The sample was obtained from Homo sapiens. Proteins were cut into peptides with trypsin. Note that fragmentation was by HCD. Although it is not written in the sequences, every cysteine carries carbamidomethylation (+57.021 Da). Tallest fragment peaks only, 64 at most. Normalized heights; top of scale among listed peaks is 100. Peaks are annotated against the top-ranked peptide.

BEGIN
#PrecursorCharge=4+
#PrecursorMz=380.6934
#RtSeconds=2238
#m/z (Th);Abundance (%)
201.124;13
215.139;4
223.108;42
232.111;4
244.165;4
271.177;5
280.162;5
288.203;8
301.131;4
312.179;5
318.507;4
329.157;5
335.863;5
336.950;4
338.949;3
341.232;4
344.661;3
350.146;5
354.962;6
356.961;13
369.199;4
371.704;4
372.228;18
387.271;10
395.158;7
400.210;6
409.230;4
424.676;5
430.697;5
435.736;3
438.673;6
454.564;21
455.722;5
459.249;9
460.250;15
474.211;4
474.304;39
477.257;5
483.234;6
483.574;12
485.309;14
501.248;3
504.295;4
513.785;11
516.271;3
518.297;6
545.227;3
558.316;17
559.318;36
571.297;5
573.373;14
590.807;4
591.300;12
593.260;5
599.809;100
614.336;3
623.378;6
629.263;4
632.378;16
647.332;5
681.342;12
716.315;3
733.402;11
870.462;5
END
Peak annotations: 288.20 y2 +LR, 387.27 y3 +V, 474.30 y4 +S, 573.37 y5 +V, 733.40 y6 +C, 870.46 y7 +H, 435.74 y7^2+, 513.79 y8^2+ +R, 571.30 y9^2+ +D, 599.81 y10^2+ +G, 400.21 y10^3+, 681.34 y11^2+ +Y, 454.56 y11^3+, 483.57 y12^3+ +S, 271.18 y2-17, 590.81 y10-18^2+, 591.30 y10-17^2+, 329.16 int. GDR
Shortlist:
1) ASYGDRHCVSVLR [0.99]
Mods: only the fixed ones | Formula: C63H102N22O20S | Theoretical neutral mass: 1518.7361 Da | Precursor mass error: +5.5 ppm | Intensity explained: 44% | Backbone bonds with an ion: 11 of 12 | Protein: Lethal(2) giant larvae protein homolog 1 (LLGL1, Q15334) | Precursor neutral mass: 1518.744 Da | Order not shown by the fragments: L12-R13